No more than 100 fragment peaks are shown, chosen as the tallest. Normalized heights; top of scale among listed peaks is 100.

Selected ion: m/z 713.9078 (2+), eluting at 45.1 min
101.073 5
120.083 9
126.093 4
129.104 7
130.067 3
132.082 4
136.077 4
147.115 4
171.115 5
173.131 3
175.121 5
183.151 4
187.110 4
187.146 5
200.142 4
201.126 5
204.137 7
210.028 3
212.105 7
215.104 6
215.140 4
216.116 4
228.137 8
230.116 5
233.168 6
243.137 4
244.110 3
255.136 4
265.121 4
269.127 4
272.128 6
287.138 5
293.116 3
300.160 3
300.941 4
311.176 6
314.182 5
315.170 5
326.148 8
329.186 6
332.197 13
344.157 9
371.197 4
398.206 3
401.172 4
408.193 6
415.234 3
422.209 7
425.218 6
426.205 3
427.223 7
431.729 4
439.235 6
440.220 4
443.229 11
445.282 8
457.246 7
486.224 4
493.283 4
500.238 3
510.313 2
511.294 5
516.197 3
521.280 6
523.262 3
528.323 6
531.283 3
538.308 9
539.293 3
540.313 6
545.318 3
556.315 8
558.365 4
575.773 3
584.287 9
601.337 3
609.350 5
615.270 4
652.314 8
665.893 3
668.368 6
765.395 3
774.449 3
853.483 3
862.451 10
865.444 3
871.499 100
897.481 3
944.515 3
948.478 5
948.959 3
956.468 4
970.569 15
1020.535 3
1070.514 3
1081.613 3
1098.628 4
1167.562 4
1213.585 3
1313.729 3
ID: IGGTQVPSELIQGK
Match probability: 0.99
Modifications: none; Molecular formula: C62H107N17O21; Mass error: +12.8 ppm; Backbone bonds with an ion: 12 of 13; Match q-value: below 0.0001; Protein match: DNA polymerase III polC-type (KII88_07480, A0AB35G0L3); Residues whose order the peaks leave open: S8-E9
Interpreted peaks: 101.073 [immonium Q], 129.104 [y1-H2O], 147.115 [y1], 171.115 [b2], 187.110 [y2-NH3], 200.142 [a3], 204.137 [y2], 212.105 [internal-TQ-H2O], 215.140 [internal-EL-CO], 228.137 [b3], 230.116 [internal-TQ], 243.137 [internal-EL], 269.127 [internal-GTQ-H2O], 287.138 [internal-GTQ], 311.176 [b4-H2O], 315.170 [y3-NH3], 329.186 [b4], 332.197 [y3], 427.223 [internal-PSEL], 439.235 [b5-H2O], 440.220 [b5-NH3], 445.282 [y4], 457.246 [b5], 528.323 [a6], 538.308 [b6-H2O], 539.293 [b6-NH3], 540.313 [internal-PSELI], 556.315 [b6], 558.365 [y5], 668.368 [internal-PSELIQ], 774.449 [y7], 853.483 [y8-H2O], 871.499 [y8], 970.569 [y9], 1098.628 [y10], 1313.729 [y13]

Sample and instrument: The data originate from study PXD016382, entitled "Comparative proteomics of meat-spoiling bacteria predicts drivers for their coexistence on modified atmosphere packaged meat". Enzyme: trypsin. Instrument used: Q Exactive HF-X. Fragmentation used: HCD.